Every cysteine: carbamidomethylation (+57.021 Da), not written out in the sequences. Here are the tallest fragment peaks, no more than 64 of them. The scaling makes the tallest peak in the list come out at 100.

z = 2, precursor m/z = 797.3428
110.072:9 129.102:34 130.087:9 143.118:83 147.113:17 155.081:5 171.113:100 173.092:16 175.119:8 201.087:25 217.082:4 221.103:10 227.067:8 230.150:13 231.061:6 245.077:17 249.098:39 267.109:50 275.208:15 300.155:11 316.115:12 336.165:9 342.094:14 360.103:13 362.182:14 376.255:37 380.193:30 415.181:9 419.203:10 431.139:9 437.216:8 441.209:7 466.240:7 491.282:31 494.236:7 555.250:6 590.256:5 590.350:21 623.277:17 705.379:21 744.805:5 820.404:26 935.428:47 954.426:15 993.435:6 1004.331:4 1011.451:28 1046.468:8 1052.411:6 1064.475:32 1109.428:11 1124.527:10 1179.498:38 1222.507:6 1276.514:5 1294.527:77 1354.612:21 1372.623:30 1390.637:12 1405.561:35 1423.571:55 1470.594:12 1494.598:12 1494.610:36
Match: VAEDDEDDDVDTKK
ID confidence: near certain
Could also be: none close
Modifications: none | Chemical formula: C63H100N16O32 | Precursor mass error: +1.3 ppm | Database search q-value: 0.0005 | Neutral mass: 1592.671 Da | Order taken from the database: none
Peak labels: y1-H2O = 129.102 | y1-NH3 = 130.087 | a2 = 143.118 | y1 = 147.113 | b2 = 171.113 | internal AE-CO = 173.092 | internal AE = 201.087 | internal DT = 217.082 | internal ED-H2O = 227.067 | internal TK = 230.150 | internal DD = 231.061 | internal ED = 245.077 | y2 = 275.208 | b3 = 300.155 | internal AED = 316.115 | internal EDD-H2O = 342.094 | internal EDD = 360.103 | y3 = 376.255 | b4 = 415.181 | internal AEDD = 431.139 | y4 = 491.282 | y10 2+ = 590.256 | y5 = 590.350 | y6 = 705.379 | y7 = 820.404 | y8 = 935.428 | b9 = 1004.331 | y9-H2O = 1046.468 | y9 = 1064.475 | y10 = 1179.498 | y11-H2O = 1276.514 | y11 = 1294.527 | y12-H2O = 1405.561 | y12 = 1423.571 | y13 = 1494.610

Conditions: Sample origin: Mus musculus. The peptides come from proteins digested with trypsin. The measurements were made on timsTOF. Charge deconvolution was applied to those fragments whose charge was readable.